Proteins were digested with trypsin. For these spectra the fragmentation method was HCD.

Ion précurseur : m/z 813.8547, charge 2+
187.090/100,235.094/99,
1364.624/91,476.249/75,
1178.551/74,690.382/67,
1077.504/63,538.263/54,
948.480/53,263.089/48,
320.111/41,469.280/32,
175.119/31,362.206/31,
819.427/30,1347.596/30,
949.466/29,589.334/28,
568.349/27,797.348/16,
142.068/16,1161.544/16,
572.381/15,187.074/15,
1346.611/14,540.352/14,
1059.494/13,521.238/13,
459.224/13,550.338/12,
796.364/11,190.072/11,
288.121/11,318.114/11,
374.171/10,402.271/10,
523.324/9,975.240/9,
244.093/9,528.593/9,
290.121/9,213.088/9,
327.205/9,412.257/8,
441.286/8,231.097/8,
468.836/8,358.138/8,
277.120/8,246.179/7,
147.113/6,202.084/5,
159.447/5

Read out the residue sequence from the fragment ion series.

The precursor ion (m/z 813.8547, charge 2+) has a neutral mass of 1625.695 Da.

The y-ion series, read from the C-terminus, with a start of 19.018 (water plus a proton):
y1 147.113: +128.095 = K
y3 362.206: +215.093 = maybe N + T, or Q + S; order not shown
y4 476.249: +114.043 = N
y5 589.334: +113.085 = L/I
y6 690.382: +101.048 = T
y7 819.427: +129.045 = E
y8 948.480: +129.053 = E
y9 1077.504: +129.024 = E
y10 1178.551: +101.047 = T
y 1364.624: +186.073 = maybe W, or A + D, or E + G; order not shown
The gap from the last y ion to the whole peptide (MH+) is 262.08, which corresponds to maybe D + F, or D + M(+15.99), or M + M; order not shown

With a proton (1.007) as the starting point, the b ladder from the N-terminus reads:
b2 263.089: +262.082 = maybe D + F, or D + M(+15.99), or M + M; order not shown
b3 320.111: +57.022 = G

b 320.111 plus y 1178.551 differs from the neutral mass plus two protons by 129.05 = E

Combined: <262.082>GETEEETLN<215.093>K. These steps give only the mass of each gap. Any L could be I.

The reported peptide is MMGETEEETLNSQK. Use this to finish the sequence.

262.082 = MM (calculated 262.081)
215.093 = SQ (calculated 215.091)
The peptide's calculated mass is 1625.691 Da.

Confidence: 0.99
Annotation:
mz,ion
147.11,y_1
362.21,y_3
476.25,y_4
589.33,y_5
690.38,y_6
819.43,y_7
948.48,y_8
1077.50,y_9
1178.55,y_10
1364.62,y_12
263.09,b_2
320.11,b_3
459.22,y_4-17
1059.49,y_9-18
1161.54,y_10-17
1346.61,y_12-18
1347.60,y_12-17
235.09,a_2
187.07,internal-GE
202.08,internal-NS
213.09,internal-ET-18
231.10,internal-ET
288.12,internal-GET
318.11,internal-MGE